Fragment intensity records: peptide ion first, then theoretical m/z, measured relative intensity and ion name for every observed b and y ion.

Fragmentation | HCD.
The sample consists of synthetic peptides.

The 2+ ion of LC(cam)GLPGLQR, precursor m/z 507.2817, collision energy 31
175.119 : 5% y1
274.122 : 17% b2
285.672 : 4% y5^2
303.178 : 1% y2
331.143 : 41% b3
444.228 : 3% b4
450.740 : 4% y8^2
473.283 : 4% y4
570.336 : 100% y5
683.420 : 5% y6
740.441 : 61% y7
900.472 : 11% y8

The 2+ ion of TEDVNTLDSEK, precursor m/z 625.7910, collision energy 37
147.113 : 24% y1
231.098 : 89% b2
276.155 : 12% y2
346.124 : 100% b3
363.187 : 65% y3
445.193 : 5% b4
478.214 : 62% y4
559.236 : 2% b5
591.298 : 38% y5
660.284 : 1% b6
692.346 : 42% y6
773.368 : 1% b7
806.389 : 66% y7
905.457 : 28% y8
1020.484 : 61% y9
1149.527 : 5% y10

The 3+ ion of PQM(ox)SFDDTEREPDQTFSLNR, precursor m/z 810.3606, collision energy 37
175.119 : 53% y1
226.119 : 100% b2
289.162 : 11% y2
373.154 : 13% b3
489.278 : 19% y4
636.346 : 17% y5
681.842 : 12% y11^2
737.394 : 14% y6
746.363 : 15% y12^2
796.887 : 40% y13^2
854.400 : 29% y14^2
865.453 : 56% y7
911.914 : 14% y15^2
980.480 : 8% y8
985.448 : 8% y16^2
1028.964 : 17% y17^2
1077.532 : 36% y9
1206.575 : 10% y10

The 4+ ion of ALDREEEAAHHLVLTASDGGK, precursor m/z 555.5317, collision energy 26
147.113 : 4% y1
185.128 : 7% b2
204.134 : 1% y2
232.111 : 3% y5^2
261.156 : 15% y3
267.630 : 2% y6^2
318.153 : 9% y7^2
357.674 : 2% b6^2
374.695 : 8% y8^2
376.183 : 7% y4
420.530 : 2% b11^3
422.196 : 4% b7^2
457.714 : 1% b8^2
458.225 : 14% b12^3
463.215 : 36% y5
491.248 : 18% b13^3
528.943 : 9% b14^3
534.252 : 49% y6
549.301 : 7% y11^2
561.762 : 4% b10^2
562.625 : 10% b15^3
585.299 : 2% b5
586.304 : 3% b16^3
615.315 : 1% b17^3
617.831 : 5% y12^2
630.292 : 47% b11^2
635.299 : 73% y7
640.657 : 5% y18^3
653.349 : 6% y13^2
653.657 : 1% b18^3
679.000 : 56% y19^3
686.834 : 73% b12^2
688.868 : 9% y14^2
714.342 : 5% b6
716.694 : 12% y20^3
736.368 : 100% b13^2
748.384 : 37% y8
753.389 : 4% y15^2
792.910 : 23% b14^2
843.384 : 8% b7
847.452 : 6% y9
878.952 : 2% b16^2
914.421 : 2% b8
960.536 : 3% y10
985.458 : 2% b9
1097.595 : 1% y11
1122.517 : 5% b10

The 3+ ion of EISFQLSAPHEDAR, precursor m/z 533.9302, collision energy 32
175.119 : 33% y1
243.134 : 17% b2
246.156 : 64% y2
314.146 : 26% y5^2
361.183 : 11% y3
362.672 : 71% y6^2
398.191 : 15% y7^2
441.707 : 21% y8^2
490.226 : 11% y4
498.249 : 33% y9^2
555.783 : 14% b10^2
562.278 : 8% y10^2
627.284 : 14% y5
679.328 : 7% y12^2
724.337 : 100% y6
795.374 : 28% y7
882.406 : 68% y8
995.490 : 35% y9

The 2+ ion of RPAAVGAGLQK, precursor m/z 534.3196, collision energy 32
147.113 : 45% y1
254.161 : 2% b2
275.171 : 23% y2
276.666 : 1% b6^2
312.185 : 9% b7^2
325.198 : 1% b3
340.696 : 14% b8^2
388.255 : 5% y3
396.235 : 5% b4
397.238 : 7% b9^2
445.277 : 8% y4
456.269 : 3% y10^2
461.267 : 3% b10^2
495.304 : 11% b5
516.314 : 4% y5
552.325 : 9% b6
573.336 : 8% y6
623.362 : 16% b7
672.404 : 3% y7
680.384 : 88% b8
743.441 : 2% y8
793.468 : 100% b9
814.478 : 1% y9
911.531 : 15% y10
921.526 : 54% b10

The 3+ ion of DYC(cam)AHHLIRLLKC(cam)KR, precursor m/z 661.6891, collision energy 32
175.119 : 49% y1
279.098 : 13% b2
439.128 : 15% b3
463.245 : 5% y3
487.308 : 11% y7^2
510.165 : 3% b4
543.850 : 18% y8^2
583.780 : 7% b9^2
591.340 : 10% y4
600.392 : 33% y9^2
647.224 : 6% b5
668.922 : 100% y10^2
704.424 : 4% y5
737.451 : 73% y11^2
772.970 : 82% y12^2
784.283 : 6% b6
852.985 : 82% y13^2
904.974 : 9% b14^2

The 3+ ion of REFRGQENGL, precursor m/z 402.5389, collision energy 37
132.102 : 100% y1
189.123 : 31% y2
286.151 : 19% b2
295.164 : 57% b4^2
323.675 : 48% b5^2
387.704 : 56% b6^2
433.219 : 21% b3
452.225 : 45% b7^2
460.733 : 39% y8^2
509.247 : 42% b8^2
646.342 : 35% b5

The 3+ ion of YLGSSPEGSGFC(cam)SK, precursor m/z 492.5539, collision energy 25
147.113 : 11% y1
277.155 : 57% b2
394.175 : 15% y3
484.711 : 100% y9^2
508.240 : 12% b5
528.227 : 24% y10^2
541.244 : 11% y4
598.265 : 10% y5
685.297 : 17% y6
742.319 : 41% y7
871.361 : 26% y8
968.414 : 16% y9

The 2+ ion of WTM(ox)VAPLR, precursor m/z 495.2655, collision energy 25
175.119 : 31% y1
288.134 : 59% b2
288.203 : 7% y2
351.702 : 45% y6^2
385.256 : 90% y3
402.226 : 60% y7^2
435.170 : 20% b3
456.293 : 90% y4
534.238 : 14% b4
555.361 : 100% y5
605.275 : 8% b5
702.397 : 78% y6
803.444 : 67% y7

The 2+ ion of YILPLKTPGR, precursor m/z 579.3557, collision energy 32
175.119 : 5% y1
277.155 : 64% b2
279.672 : 2% y5^2
329.193 : 7% y3
336.214 : 2% y6^2
384.740 : 70% y7^2
390.239 : 6% b3
430.241 : 12% y4
441.282 : 46% y8^2
487.292 : 1% b4
497.824 : 2% y9^2
558.336 : 17% y5
671.420 : 10% y6
768.473 : 100% y7
829.518 : 1% b7
881.557 : 21% y8
994.641 : 1% y9

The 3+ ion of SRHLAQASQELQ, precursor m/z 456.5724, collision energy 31
147.076 : 100% y1
244.140 : 6% b2
247.645 : 3% b4^2
260.160 : 11% y2
283.164 : 1% b5^2
347.193 : 36% b6^2
381.199 : 9% b3
382.712 : 43% b7^2
426.228 : 28% b8^2
490.257 : 34% b9^2
494.283 : 16% b4
554.778 : 53% b10^2
565.320 : 24% b5
611.320 : 2% b11^2
693.379 : 24% b6
764.416 : 23% b7
851.448 : 19% b8
979.507 : 11% b9
1108.549 : 16% b10

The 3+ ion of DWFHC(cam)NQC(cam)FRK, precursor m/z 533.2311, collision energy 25
147.113 : 2% y1
302.114 : 23% b2
303.214 : 2% y2
305.660 : 1% y4^2
369.689 : 1% y5^2
426.711 : 1% y6^2
430.661 : 1% b6^2
449.182 : 1% b3
450.282 : 5% y3
494.690 : 3% b7^2
506.726 : 12% y7^2
574.705 : 1% b8^2
575.256 : 43% y8^2
586.241 : 1% b4
610.313 : 8% y4
648.790 : 100% y9^2
726.290 : 2% b10^2
738.372 : 1% y5
741.830 : 1% y10^2
852.414 : 1% y6
860.314 : 2% b6
988.373 : 1% b7
1012.445 : 3% y7

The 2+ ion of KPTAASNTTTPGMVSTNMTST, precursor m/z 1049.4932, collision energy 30
104.052 : 3% imm. M
207.098 : 7% y2
226.155 : 9% b2
308.145 : 7% y3
327.203 : 4% b3
398.240 : 5% b4
439.186 : 5% y4
469.277 : 12% b5
553.229 : 4% y5
556.309 : 6% b6
564.288 : 9% b12^2
629.808 : 11% b13^2
670.352 : 18% b7
679.343 : 10% b14^2
722.859 : 4% b15^2
741.308 : 4% y7
771.400 : 17% b8
840.377 : 2% y8
872.447 : 28% b9
895.924 : 9% b18^2
973.495 : 100% b10
1125.491 : 27% y11
1127.569 : 11% b12
1258.610 : 33% b13
1357.678 : 38% b14
1444.710 : 10% b15
1545.758 : 4% b16
1659.801 : 3% b17